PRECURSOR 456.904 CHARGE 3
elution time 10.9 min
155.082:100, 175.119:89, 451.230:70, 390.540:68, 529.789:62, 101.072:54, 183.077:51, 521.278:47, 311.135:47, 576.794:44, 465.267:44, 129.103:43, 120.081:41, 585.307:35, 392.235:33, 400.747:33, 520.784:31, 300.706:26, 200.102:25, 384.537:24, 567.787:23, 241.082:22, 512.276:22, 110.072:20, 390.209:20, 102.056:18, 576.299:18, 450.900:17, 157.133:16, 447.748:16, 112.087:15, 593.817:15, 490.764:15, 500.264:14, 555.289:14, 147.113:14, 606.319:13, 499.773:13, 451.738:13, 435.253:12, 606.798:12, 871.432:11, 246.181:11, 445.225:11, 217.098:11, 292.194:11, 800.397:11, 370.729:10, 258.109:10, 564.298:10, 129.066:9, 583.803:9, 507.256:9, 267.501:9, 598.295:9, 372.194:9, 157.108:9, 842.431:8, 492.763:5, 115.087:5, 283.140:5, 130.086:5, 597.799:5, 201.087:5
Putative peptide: (-17.03)-QAQEEAERLRR
Posterior probability: 99%
Formula: C55H93N21O20
Monoisotopic mass: 1367.6906 Da
Cleavages seen: 6 of 10
Protein match: Plectin (PLEC, Q15149)
Protein positions: 1628-1638
Organism: Homo sapiens
Measured neutral mass: 1367.690 Da
Residues the ladder does not order: Q1-A2, A6-E7, R8-R10
Assignments:
155.082:100 [a(2)], 175.119:89 [y(1)], 451.230:70 [precursor-NH3(3+)], 390.540:68 [?], 529.789:62 [y(8)(2+)], 101.072:54 [immonium Q], 183.077:51 [b(2)], 521.278:47 [y(8)-NH3(2+)], 311.135:47 [b(3)], 576.794:44 [?], 465.267:44 [y(7)(2+)], 129.103:43 [?], 120.081:41 [?], 585.307:35 [y(9)-NH3(2+)], 392.235:33 [y(6)-NH3(2+)], 400.747:33 [y(6)(2+)], 520.784:31 [y(8)-H2O(2+)], 300.706:26 [y(4)(2+)], 200.102:25 [internal AQ], 384.537:24 [?], 567.787:23 [?], 241.082:22 [?], 512.276:22 [?], 110.072:20 [?], 390.209:20 [?], 102.056:18 [immonium E], 576.299:18 [?], 450.900:17 [precursor-H2O(3+)], 157.133:16 [?], 447.748:16 [?], 112.087:15 [immonium R-NH3], 593.817:15 [y(9)(2+)], 490.764:15 [?], 500.264:14 [?], 555.289:14 [?], 147.113:14 [?], 606.319:13 [?], 499.773:13 [?], 451.738:13 [?], 435.253:12 [?], 606.798:12 [?], 871.432:11 [?], 246.181:11 [?], 445.225:11 [?], 217.098:11 [?], 292.194:11 [y(4)-NH3(2+)], 800.397:11 [?], 370.729:10 [?], 258.109:10 [internal QE], 564.298:10 [?], 129.066:9 [?], 583.803:9 [?], 507.256:9 [?], 267.501:9 [?], 598.295:9 [?], 372.194:9 [?], 157.108:9 [y(1)-H2O], 842.431:8 [?], 492.763:5 [?], 115.087:5 [?], 283.140:5 [a(3)], 130.086:5 [?], 597.799:5 [b(10)(2+)], 201.087:5 [internal EA]

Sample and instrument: Species: Homo sapiens. Proteins were subjected to digestion with trypsin. How were the ions fragmented? By HCD.